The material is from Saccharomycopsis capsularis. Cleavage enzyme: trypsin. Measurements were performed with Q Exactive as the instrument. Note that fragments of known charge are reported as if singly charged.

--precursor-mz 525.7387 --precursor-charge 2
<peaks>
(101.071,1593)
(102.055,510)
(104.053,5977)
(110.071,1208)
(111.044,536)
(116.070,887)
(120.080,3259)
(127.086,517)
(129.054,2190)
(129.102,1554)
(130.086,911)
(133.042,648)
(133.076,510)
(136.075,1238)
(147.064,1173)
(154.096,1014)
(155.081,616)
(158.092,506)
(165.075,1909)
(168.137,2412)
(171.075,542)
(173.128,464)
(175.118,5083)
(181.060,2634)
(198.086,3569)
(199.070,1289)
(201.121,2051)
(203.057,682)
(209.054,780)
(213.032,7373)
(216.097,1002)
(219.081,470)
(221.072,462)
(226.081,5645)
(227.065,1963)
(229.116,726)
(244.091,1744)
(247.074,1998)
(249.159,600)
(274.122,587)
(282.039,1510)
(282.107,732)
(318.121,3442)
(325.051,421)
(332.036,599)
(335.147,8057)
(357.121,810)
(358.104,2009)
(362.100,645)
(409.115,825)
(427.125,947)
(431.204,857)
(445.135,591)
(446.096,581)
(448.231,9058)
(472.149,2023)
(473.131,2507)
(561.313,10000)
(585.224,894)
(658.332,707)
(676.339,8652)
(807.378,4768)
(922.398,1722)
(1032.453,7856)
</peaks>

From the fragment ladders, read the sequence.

The neutral mass calculated from the precursor m/z 525.7387 and charge 2+ is 1049.463 Da.

In the y series, reading runs from the C-terminus and begins at water plus a proton (19.018):
y1 175.118: +156.100 = R
y2 335.147: +160.029 = C(+57.02)
y3 448.231: +113.084 = L/I
y4 561.313: +113.082 = L/I
y5 676.339: +115.026 = D
y6 807.378: +131.039 = M
y7 922.398: +115.020 = D
Spacing between the final y ion and MH+: 128.07 = Q

The matched peptide reads QDMDLIC(cam)R and has a calculated mass of 1049.463 Da. Note that the steps do not separate L from I.

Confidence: high, 99%
Assignments: 175.118 (y1), 335.147 (y2), 448.231 (y3), 561.313 (y4), 676.339 (y5), 807.378 (y6), 922.398 (y7), 244.091 (b2), 158.092 (y1-NH3), 318.121 (y2-NH3), 431.204 (y3-NH3), 658.332 (y5-H2O), 226.081 (b2-H2O), 227.065 (b2-NH3), 357.121 (b3-H2O), 358.104 (b3-NH3), 472.149 (b4-H2O), 473.131 (b4-NH3), 585.224 (b5-H2O), 101.071 (a1), 216.097 (a2), 201.121 (internal-DL-CO), 229.116 (internal-DL), 247.074 (internal-DM), 274.122 (internal-IC(cam)), 362.100 (internal-DMD), 104.053 (imm M), 133.042 (imm C(cam))